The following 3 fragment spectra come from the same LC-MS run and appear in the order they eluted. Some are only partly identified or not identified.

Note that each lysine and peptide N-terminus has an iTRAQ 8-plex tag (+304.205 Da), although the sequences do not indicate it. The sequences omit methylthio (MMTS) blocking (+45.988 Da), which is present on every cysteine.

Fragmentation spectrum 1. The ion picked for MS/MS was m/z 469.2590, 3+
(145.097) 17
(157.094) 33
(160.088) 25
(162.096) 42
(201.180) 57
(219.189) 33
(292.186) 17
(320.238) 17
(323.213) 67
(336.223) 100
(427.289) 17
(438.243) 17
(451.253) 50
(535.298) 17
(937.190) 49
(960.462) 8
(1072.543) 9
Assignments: none
Top candidate: none found

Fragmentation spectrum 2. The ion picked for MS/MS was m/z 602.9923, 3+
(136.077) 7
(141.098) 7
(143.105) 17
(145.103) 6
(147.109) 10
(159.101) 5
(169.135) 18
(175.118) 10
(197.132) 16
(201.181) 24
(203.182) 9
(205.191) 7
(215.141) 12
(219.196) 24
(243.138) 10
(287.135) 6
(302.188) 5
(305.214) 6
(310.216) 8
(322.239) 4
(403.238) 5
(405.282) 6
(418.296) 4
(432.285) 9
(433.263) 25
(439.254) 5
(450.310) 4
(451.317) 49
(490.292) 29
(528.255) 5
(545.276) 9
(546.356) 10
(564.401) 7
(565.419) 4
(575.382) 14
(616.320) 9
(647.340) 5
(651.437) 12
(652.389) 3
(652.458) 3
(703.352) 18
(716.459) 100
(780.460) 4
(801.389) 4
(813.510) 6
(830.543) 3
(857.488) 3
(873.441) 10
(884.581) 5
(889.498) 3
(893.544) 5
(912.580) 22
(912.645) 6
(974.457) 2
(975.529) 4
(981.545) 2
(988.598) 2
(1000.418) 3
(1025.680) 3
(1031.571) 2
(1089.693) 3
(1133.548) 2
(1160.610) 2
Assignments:
  175.118 y1
  287.135 y2-NH3
  305.214 whole tag
  405.282 a1
  433.263 b1
  546.356 b2
  889.498 y7
  1031.571 b6
  1133.548 y9
  1160.610 b7
Top candidate: QLQDELEMLVER, probability 65%

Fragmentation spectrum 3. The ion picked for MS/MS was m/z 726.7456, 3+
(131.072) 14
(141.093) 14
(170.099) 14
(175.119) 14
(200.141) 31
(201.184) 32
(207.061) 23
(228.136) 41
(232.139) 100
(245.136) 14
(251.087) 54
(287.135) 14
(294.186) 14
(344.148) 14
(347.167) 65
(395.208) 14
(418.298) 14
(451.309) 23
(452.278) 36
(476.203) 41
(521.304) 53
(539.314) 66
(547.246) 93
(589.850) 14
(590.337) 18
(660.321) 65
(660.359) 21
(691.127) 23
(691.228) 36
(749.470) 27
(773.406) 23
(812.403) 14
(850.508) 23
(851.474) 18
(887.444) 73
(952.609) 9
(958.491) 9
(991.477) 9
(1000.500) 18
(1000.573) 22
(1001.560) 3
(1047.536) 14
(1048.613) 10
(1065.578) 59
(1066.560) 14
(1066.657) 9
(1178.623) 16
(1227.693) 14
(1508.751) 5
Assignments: none
Top candidate: unassigned

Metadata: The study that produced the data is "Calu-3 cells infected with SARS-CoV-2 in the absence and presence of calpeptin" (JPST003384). The origin of the sample is Homo sapiens. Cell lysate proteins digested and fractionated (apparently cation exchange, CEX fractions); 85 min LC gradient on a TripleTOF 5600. For digestion, trypsin was used. MS used: TripleTOF 5600.